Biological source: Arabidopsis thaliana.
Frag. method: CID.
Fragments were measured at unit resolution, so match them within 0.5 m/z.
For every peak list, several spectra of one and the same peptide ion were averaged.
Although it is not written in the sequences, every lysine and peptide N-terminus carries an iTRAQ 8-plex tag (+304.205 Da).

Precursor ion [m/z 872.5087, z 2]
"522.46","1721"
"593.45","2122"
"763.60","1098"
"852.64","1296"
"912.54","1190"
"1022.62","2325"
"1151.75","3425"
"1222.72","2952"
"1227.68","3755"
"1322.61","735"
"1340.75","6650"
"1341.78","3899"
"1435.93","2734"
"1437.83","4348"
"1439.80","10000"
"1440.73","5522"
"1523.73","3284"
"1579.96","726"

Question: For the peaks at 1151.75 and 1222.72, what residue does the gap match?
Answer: The step is 70.97; alanine (A) has residue mass 71.04 and matches it.

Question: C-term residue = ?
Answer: Lysine (K).

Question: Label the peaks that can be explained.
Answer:
* 522.46 = y2
* 593.45 = y3
* 1227.68 = y8
* 1340.75 = y9
* 1022.62 = b6
* 1151.75 = b7
* 1222.72 = b8
* 1322.61 = y9-H2O
* 1341.78 = y9 isotope

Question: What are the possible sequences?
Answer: VLTEFQEAAK
How sure: almost certain, 99%

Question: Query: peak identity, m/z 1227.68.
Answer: m/z 1227.68 corresponds to y8, i.e. the last 8 residues (TEFQEAAK), charge 1+.

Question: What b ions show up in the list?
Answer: b6, b7 and b8.

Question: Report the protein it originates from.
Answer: Protein disulfide isomerase-like 1-4 (PDIL1-4, Q9FF55), residues 347 to 356.

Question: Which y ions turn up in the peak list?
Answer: y2, y3, y8 and y9.